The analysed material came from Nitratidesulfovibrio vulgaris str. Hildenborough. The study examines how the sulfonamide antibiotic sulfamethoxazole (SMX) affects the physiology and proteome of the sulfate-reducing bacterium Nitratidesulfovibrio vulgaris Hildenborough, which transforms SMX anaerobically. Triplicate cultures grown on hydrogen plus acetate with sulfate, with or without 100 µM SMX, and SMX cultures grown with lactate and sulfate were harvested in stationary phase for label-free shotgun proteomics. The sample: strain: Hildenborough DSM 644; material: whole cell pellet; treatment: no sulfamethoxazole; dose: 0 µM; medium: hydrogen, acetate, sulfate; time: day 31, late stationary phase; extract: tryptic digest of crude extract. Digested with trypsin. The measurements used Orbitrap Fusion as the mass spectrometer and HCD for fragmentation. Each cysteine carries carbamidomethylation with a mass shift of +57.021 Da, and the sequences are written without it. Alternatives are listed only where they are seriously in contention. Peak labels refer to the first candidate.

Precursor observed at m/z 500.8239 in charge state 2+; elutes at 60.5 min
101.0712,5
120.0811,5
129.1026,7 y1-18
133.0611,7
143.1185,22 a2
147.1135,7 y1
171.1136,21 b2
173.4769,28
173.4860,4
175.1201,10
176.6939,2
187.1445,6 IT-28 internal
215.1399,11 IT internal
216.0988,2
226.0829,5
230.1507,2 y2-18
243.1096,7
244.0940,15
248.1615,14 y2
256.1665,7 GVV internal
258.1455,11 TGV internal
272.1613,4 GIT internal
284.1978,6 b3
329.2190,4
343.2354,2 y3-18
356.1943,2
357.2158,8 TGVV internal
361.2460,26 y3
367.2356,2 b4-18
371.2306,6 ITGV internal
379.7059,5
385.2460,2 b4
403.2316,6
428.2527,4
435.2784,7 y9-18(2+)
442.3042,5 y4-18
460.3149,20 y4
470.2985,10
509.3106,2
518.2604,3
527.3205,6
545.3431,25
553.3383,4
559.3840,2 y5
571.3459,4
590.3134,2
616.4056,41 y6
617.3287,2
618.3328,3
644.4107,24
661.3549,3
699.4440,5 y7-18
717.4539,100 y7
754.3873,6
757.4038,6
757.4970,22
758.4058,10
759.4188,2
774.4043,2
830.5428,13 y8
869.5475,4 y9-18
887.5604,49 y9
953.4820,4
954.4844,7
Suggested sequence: LGITGVVLTK
Confidence: 99%
Mods: none | Molecular formula: C46H85N11O13 | Bond coverage: 9 of 9 | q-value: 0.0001 | Measured neutral mass: 999.633 Da | Order not shown by the fragments: none
Probable second peptide in the scan: NQIVGILSR (2+, m/z 500.30): 175.1201 = y1 | 243.1096 = b2 | 356.1943 = b3 | 545.3431 = y5 | 644.4107 = y6 | 757.4970 = y7